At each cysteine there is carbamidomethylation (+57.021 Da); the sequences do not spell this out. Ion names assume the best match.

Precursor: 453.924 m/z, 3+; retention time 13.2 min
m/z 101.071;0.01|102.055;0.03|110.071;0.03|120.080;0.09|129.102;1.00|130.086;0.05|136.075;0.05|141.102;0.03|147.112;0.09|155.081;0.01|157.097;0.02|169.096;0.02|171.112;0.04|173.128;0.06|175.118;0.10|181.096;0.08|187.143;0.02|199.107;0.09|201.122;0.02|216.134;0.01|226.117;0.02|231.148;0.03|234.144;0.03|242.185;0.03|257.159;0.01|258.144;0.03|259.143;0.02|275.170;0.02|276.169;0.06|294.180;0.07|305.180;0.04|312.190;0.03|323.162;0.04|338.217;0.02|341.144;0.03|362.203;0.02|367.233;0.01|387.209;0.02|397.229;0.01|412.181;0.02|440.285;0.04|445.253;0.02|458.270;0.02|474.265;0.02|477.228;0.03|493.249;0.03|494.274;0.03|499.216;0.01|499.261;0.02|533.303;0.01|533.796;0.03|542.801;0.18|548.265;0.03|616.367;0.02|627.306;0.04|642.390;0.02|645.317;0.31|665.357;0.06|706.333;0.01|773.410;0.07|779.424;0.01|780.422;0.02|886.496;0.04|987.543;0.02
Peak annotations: 120.08 is imm. F; 129.10 is y1-H2O; 130.09 is y1-NH3; 147.11 is y1; 216.13 is y2-H2O; 226.12 is internal PAG; 234.14 is y2; 259.14 is b2-NH3; 276.17 is b2; 294.18 is b5^2; 305.18 is y3; 312.19 is internal PTI; 323.16 is y7^2; 341.14 is internal PAGD; 362.20 is y11^3; 387.21 is y8^2; 412.18 is internal PAGDA; 440.29 is internal KPTI; 474.27 is b4; 477.23 is y5; 494.27 is y10^2; 499.22 is internal PAGDAS; 533.80 is y11-H2O^2; 542.80 is y11^2; 548.27 is y6; 627.31 is y7-H2O; 645.32 is y7; 773.41 is y8; 886.50 is y9; 987.54 is y10
Top hit: FKPTIKPAGDASK
Conf.: very strong, 99%
Alternatives: none in contention
Theoretical neutral mass: 1358.7558 Da | Matched intensity: 71% | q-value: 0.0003 | Source protein: Filamin-A-like (LOC116305872, A0A6P8IWE9) | Measured neutral mass: 1358.750 Da

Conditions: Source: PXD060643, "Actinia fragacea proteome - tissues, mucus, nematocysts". Taxon: Actinia fragacea. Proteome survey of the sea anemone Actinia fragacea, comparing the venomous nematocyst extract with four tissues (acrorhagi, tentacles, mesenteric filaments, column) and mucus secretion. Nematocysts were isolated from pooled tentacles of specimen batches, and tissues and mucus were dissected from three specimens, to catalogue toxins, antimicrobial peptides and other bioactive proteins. Conditions of this sample: extract: SDT buffer protein extract, trypsin digest. The protease used was trypsin. Note that the data were acquired on Q Exactive HF with HCD fragmentation.